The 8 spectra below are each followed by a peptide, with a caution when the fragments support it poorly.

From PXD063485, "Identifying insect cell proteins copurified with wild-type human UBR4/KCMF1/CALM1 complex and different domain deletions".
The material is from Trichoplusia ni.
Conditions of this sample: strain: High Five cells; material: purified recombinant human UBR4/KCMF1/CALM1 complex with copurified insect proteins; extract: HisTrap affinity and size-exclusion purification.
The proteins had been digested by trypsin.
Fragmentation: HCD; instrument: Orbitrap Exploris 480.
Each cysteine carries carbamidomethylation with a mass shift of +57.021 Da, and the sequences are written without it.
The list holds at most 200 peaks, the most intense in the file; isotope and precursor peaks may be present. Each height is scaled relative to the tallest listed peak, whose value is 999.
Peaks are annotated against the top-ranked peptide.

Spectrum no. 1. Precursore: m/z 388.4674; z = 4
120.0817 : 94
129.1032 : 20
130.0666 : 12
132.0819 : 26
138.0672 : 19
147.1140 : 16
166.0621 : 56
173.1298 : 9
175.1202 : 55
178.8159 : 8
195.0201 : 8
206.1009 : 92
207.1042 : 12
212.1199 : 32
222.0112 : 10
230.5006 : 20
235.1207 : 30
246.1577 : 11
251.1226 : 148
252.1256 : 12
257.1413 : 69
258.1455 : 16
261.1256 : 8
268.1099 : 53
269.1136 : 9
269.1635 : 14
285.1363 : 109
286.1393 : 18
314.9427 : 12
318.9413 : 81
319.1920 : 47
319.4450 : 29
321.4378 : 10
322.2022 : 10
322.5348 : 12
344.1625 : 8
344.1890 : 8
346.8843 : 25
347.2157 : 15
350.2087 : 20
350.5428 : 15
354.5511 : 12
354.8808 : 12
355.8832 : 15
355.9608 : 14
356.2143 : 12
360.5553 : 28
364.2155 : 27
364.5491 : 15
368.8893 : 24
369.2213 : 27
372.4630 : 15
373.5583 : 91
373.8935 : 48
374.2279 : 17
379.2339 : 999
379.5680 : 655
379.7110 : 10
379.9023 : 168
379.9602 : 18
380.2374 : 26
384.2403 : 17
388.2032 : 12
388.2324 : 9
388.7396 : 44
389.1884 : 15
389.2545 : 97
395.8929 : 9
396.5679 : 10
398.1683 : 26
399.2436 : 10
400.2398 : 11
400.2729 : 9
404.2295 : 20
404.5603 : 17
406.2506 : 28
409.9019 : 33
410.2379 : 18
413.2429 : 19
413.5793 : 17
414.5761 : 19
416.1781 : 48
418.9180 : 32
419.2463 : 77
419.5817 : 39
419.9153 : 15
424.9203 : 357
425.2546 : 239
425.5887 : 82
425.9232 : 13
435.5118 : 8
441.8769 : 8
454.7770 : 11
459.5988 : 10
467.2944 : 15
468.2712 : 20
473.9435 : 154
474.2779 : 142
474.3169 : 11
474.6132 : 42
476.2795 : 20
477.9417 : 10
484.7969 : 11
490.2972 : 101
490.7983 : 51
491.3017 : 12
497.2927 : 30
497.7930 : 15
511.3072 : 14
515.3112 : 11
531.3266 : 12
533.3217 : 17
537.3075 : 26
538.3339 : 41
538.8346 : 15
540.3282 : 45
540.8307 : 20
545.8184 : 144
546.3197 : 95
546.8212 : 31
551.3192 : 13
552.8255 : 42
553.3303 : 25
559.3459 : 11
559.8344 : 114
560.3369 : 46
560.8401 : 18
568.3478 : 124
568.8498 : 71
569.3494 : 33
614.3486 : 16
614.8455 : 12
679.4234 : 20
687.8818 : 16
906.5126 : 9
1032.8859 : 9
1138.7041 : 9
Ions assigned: none
Interpretation: none found

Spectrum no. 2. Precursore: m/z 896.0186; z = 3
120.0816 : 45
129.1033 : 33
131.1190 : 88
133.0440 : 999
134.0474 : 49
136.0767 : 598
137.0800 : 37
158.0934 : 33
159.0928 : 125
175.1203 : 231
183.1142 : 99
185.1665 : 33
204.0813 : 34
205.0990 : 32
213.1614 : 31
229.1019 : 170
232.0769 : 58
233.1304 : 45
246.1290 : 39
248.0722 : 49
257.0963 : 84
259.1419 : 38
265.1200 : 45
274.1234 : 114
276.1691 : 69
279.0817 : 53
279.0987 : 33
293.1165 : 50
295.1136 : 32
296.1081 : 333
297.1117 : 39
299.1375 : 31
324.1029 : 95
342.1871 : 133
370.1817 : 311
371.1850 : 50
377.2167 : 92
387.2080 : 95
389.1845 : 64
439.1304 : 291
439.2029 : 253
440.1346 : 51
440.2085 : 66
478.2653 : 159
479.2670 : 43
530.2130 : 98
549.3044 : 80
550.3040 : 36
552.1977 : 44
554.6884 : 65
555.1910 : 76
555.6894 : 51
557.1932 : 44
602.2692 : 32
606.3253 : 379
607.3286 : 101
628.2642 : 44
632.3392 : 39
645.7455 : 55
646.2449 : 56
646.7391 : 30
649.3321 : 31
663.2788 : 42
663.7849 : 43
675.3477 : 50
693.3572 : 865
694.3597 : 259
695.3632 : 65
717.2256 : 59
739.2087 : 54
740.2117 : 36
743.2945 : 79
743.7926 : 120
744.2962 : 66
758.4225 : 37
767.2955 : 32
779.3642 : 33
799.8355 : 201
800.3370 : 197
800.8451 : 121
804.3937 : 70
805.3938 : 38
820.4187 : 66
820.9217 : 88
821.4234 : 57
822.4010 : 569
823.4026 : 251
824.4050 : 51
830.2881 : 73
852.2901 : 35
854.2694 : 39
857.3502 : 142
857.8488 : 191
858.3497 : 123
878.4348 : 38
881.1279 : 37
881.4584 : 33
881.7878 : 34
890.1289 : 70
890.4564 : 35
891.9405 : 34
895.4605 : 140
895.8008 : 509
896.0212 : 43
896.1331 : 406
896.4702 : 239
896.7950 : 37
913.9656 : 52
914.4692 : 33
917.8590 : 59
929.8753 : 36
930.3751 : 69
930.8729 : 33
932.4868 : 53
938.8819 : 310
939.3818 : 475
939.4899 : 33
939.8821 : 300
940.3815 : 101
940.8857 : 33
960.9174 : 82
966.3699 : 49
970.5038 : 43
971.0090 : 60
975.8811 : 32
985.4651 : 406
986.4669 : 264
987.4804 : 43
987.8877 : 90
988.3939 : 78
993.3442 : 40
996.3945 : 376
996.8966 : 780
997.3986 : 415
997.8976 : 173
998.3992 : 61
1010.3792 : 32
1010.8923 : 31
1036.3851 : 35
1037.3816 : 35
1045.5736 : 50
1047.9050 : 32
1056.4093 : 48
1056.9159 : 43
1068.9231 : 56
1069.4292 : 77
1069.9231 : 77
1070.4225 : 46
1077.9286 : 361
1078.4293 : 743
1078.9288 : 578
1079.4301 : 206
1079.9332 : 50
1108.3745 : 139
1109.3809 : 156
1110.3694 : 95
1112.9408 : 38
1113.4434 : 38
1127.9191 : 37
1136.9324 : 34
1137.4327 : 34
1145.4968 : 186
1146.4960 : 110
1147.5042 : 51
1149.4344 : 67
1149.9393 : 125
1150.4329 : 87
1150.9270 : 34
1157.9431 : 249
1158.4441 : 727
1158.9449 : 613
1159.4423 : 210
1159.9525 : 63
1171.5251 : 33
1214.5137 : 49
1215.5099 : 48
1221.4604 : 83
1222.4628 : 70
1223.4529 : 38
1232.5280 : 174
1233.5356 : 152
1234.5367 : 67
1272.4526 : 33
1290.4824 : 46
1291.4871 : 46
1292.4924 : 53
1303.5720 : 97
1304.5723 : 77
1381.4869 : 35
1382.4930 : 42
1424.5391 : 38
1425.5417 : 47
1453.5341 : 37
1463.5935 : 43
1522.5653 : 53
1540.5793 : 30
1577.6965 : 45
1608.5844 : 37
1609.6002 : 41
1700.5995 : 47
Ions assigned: none
Interpretation: none found

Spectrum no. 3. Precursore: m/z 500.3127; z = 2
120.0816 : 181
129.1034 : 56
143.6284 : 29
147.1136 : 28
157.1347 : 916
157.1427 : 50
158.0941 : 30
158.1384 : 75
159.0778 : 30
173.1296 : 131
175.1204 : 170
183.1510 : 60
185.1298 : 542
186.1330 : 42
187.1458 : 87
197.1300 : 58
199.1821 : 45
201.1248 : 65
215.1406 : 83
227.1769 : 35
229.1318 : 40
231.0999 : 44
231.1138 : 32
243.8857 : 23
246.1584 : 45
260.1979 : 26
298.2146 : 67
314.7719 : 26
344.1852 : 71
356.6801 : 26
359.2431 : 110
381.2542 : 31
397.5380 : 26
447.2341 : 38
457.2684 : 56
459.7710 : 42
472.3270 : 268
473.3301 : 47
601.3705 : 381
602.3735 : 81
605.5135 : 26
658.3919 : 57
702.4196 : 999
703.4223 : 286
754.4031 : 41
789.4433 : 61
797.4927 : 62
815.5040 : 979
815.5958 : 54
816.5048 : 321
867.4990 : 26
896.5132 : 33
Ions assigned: 175.1204 is y1; 246.1584 is y2; 359.2431 is y3; 472.3270 is y4; 601.3705 is y5; 702.4196 is y6; 815.5040 is y7; 185.1298 is b2; 298.2146 is b3; 158.0941 is y1-NH3; 229.1318 is y2-NH3; 797.4927 is y7-H2O; 381.2542 is b4-H2O; 157.1347 is a2; 187.1458 is internal-IT-CO; 197.1300 is internal-IT-H2O; 199.1821 is internal-II-CO; 215.1406 is internal-IT; 227.1769 is internal-II; 231.0999 is internal-TE; 344.1852 is internal-ITE; 457.2684 is internal-IITE; 158.1384 is a2 iso1; 186.1330 is b2 iso1; 473.3301 is y4 iso1; 602.3735 is y5 iso1; 703.4223 is y6 iso1; 816.5048 is y7 iso1
Interpretation: AIITELLAR (confidence 0.98)
Taxon: Trichoplusia ni
Residues whose order the peaks leave open: A1-I2

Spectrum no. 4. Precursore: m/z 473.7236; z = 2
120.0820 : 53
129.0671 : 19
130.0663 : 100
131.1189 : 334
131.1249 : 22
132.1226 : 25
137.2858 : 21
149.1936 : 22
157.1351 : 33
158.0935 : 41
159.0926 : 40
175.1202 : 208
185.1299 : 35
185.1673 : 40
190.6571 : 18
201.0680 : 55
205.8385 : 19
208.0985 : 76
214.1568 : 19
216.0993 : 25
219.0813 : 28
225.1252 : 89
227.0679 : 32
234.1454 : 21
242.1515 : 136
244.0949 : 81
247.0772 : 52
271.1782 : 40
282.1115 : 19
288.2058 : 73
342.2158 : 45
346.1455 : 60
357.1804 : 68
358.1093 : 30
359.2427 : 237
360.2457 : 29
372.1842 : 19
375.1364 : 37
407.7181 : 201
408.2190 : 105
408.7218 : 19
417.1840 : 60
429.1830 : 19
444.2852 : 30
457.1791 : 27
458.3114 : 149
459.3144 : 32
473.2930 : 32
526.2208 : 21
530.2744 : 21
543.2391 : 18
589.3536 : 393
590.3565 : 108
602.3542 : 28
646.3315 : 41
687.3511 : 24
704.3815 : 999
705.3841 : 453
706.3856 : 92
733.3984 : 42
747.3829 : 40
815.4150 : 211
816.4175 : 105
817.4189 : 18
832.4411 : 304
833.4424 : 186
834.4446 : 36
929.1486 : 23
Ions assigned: none
Interpretation: none found

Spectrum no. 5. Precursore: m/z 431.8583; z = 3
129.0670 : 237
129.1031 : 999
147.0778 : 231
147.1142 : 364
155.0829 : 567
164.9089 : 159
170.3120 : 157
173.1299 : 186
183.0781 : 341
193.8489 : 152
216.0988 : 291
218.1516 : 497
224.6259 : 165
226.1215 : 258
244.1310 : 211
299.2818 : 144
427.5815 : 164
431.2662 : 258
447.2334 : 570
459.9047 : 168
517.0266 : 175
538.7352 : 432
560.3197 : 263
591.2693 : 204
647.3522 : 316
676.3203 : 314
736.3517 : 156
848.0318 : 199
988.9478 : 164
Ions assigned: none
Interpretation: no confident match

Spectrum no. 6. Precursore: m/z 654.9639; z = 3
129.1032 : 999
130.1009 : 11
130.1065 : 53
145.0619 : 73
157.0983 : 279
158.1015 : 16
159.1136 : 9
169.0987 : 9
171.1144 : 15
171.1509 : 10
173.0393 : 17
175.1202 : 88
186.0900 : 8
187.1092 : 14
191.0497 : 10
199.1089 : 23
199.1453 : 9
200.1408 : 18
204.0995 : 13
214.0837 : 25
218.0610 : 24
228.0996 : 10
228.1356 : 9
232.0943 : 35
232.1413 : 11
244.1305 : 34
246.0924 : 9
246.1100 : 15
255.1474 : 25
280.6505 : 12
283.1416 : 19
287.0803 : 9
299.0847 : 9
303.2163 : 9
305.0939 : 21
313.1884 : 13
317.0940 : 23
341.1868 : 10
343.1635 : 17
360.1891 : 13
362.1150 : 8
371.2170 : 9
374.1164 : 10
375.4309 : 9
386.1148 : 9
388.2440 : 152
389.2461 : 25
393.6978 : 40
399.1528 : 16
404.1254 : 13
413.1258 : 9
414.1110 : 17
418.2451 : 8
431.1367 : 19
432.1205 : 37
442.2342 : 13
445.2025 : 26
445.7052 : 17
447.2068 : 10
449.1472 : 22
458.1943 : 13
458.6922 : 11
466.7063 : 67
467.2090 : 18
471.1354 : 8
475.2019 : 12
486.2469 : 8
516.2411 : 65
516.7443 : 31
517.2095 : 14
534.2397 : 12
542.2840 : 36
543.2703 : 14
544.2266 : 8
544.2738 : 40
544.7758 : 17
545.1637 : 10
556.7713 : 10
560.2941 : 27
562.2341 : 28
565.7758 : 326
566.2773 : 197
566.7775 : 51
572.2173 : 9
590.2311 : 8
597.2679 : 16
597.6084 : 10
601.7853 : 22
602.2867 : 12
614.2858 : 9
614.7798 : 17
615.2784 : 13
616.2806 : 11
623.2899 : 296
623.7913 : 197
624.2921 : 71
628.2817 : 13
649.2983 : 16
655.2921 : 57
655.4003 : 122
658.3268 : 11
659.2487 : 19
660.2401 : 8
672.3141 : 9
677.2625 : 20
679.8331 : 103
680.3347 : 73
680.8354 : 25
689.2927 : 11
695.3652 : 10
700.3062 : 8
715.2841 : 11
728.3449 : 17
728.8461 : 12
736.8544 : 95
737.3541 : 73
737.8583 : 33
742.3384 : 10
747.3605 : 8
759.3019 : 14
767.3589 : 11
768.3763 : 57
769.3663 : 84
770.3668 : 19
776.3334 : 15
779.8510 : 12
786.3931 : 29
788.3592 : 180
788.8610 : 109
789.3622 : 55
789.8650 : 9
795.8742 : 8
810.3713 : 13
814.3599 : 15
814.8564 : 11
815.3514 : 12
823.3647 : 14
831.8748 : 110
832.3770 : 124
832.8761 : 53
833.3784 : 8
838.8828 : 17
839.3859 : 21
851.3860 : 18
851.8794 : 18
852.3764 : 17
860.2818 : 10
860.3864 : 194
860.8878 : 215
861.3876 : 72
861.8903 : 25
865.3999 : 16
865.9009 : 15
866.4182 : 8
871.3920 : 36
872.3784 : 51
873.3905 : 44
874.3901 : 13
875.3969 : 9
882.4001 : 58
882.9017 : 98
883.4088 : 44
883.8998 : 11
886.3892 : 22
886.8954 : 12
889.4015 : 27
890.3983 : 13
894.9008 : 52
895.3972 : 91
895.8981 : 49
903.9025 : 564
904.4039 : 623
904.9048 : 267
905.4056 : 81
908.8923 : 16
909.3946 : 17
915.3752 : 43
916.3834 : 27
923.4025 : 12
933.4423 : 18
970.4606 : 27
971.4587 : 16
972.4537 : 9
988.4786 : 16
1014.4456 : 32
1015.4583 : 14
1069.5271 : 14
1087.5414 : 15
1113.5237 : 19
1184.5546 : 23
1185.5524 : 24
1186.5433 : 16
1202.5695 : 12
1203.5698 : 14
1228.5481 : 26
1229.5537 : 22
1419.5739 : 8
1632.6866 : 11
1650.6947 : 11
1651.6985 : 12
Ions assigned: none
Interpretation: no peptide assigned

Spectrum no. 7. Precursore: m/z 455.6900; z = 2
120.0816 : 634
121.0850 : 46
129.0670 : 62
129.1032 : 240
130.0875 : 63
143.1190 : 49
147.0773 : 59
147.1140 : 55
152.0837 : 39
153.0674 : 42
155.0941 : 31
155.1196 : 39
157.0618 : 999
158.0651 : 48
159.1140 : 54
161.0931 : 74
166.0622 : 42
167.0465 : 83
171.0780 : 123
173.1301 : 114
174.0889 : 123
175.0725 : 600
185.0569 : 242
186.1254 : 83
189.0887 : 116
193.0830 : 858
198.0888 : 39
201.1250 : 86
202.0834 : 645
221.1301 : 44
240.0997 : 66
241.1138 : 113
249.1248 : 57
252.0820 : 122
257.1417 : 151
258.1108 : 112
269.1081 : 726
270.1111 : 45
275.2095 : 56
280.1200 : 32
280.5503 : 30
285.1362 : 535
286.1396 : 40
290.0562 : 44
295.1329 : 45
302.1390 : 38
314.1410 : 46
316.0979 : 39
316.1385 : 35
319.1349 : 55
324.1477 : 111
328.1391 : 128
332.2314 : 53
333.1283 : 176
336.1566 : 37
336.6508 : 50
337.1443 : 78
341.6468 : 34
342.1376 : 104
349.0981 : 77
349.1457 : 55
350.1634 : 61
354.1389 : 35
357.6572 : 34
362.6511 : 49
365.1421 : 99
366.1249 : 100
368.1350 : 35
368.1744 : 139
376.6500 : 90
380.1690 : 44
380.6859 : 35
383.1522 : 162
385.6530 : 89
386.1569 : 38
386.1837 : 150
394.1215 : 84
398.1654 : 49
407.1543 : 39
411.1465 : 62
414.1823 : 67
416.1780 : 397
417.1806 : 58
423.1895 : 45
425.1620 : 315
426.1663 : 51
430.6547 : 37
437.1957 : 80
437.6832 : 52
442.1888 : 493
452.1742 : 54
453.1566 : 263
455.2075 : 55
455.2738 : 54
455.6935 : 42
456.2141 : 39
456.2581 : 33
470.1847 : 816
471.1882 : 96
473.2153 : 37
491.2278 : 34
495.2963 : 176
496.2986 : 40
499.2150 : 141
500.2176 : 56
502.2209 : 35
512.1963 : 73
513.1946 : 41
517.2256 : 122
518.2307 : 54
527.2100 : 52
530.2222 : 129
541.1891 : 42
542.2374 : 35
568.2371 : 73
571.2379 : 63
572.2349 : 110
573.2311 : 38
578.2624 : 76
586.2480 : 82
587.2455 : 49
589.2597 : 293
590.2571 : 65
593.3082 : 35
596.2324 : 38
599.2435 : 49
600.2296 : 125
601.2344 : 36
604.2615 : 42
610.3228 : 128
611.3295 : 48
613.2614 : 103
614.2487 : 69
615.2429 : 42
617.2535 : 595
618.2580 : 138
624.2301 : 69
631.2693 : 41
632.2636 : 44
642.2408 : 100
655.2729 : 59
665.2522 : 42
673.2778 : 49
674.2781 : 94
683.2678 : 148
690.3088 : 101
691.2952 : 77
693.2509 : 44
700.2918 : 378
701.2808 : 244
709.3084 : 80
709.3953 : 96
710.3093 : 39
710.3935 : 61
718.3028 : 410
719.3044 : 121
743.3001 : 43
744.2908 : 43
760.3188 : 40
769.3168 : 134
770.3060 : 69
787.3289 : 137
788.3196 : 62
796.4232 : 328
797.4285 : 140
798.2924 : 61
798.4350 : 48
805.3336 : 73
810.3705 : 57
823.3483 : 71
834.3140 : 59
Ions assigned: none
Interpretation: unknown

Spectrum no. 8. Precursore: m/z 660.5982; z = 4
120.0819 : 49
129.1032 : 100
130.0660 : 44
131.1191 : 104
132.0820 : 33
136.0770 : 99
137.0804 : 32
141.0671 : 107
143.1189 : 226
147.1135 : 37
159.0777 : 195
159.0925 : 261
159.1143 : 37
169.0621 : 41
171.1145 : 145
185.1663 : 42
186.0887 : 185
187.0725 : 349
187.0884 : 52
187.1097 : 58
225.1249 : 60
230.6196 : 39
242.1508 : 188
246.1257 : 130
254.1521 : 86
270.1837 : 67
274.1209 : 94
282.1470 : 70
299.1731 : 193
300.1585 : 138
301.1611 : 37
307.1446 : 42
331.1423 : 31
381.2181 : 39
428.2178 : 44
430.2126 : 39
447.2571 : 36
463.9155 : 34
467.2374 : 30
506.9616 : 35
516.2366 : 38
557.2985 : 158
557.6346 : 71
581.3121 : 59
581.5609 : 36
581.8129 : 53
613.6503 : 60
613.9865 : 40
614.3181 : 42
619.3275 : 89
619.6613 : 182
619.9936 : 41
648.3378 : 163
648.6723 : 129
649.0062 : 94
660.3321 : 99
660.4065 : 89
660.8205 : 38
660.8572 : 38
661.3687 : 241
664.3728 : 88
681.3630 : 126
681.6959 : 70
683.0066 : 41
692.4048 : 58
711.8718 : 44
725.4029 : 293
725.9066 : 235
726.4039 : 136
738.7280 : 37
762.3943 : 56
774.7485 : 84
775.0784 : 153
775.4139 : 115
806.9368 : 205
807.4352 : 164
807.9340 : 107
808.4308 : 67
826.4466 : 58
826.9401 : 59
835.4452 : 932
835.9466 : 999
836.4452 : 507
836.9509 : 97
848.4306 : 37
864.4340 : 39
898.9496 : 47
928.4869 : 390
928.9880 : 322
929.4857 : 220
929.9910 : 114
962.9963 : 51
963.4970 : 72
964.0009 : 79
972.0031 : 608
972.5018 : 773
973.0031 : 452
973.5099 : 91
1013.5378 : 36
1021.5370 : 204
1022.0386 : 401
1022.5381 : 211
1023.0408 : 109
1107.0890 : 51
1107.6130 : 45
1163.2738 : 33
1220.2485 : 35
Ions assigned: none
Interpretation: unidentified